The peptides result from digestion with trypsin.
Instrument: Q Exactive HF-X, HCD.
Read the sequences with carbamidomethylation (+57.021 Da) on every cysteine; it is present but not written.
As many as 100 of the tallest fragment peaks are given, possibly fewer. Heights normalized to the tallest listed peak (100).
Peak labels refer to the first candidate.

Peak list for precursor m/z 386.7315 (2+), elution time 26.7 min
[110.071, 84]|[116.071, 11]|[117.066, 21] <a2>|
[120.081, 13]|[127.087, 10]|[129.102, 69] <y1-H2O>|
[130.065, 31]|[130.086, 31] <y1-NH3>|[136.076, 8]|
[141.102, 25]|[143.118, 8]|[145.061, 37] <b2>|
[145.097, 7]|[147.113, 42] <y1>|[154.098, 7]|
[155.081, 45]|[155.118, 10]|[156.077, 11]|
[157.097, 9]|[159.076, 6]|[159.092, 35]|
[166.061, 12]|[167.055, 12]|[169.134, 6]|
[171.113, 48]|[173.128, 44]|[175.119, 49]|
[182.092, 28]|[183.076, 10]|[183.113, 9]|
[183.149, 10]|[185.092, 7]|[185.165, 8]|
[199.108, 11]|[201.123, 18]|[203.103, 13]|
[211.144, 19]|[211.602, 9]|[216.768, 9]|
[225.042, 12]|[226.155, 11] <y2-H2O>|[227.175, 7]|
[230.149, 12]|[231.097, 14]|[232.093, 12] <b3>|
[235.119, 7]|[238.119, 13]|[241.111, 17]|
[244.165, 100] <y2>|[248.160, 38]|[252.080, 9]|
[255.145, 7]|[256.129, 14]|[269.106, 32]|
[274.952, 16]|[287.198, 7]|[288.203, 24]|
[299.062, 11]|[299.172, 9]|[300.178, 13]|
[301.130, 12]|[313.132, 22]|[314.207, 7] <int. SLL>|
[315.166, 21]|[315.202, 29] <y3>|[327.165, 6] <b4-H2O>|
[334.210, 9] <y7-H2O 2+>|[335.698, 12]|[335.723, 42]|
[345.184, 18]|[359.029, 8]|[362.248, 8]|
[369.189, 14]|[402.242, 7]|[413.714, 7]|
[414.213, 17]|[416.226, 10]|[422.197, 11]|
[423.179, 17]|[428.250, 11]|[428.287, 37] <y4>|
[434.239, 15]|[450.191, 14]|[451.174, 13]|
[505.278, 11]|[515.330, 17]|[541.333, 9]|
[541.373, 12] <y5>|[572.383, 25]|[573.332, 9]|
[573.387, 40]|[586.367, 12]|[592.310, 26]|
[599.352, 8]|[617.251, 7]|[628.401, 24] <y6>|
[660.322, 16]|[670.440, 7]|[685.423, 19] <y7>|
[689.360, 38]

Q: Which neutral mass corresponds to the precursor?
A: 771.448 Da; that is (m/z − 1.00728) times 2.

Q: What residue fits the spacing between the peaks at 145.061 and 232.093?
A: Difference 87.032, in line with serine (S) (residue mass 87.032).

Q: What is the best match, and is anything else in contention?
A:
- SGSLLAPK (0.99)
Likely also present: QAMHPSAWTK, charge 3, m/z 386.19; its peaks: y2 248.160, y3 434.239, y4 505.278, y5 592.310, y6 689.360